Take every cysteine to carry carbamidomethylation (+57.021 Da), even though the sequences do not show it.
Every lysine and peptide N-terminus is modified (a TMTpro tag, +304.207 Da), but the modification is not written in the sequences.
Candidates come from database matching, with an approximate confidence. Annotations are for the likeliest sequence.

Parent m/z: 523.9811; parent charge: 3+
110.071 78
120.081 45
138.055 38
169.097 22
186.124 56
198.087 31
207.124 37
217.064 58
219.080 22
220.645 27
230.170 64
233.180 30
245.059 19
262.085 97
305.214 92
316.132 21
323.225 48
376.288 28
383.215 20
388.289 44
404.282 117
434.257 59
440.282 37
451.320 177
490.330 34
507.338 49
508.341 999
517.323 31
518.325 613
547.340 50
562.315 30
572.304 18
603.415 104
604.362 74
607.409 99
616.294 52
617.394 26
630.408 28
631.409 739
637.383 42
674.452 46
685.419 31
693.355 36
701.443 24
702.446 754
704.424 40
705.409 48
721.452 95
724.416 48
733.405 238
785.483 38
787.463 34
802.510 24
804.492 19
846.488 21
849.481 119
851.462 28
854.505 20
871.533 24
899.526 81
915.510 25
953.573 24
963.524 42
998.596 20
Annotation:
451.32,y1 +K
508.34,y2 +G
607.41,y3 +V
721.45,y4 +N
404.28,b1 +V
518.33,b2 +N
631.41,b3 +L
702.45,b4 +A
849.48,b5 +M[Oxidation]
963.52,b6 +N
704.42,y4-17
804.49,y5-64
851.46,y5-17
685.42,b4-17
785.48,b5-64
899.53,b6-64
998.60,b7-64
376.29,a1
490.33,a2
603.42,a3
674.45,a4
219.08,int. AM[Oxidation]
262.09,int. M[Oxidation]N
305.21,intact tag
Interpretation: VNLAM[Oxidation]NVGK
Confidence in the match: confident, 99%
Modifications: oxidation on M5; Precursor error: +0.6 ppm; Share of listed intensity explained: 72%; Backbone bonds with an ion: 8 of 8; Precursor neutral mass: 1568.921 Da

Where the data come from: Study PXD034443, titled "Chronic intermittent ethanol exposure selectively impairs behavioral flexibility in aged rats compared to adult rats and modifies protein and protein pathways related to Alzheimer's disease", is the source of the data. The sample originates from Rattus norvegicus. The sample: material: hippocampus; time: young adult (8 weeks old at start); tmt mix: ethanol gavage and water gavage rats; fraction: 18. For digestion, trypsin was used. Run on Q Exactive HF.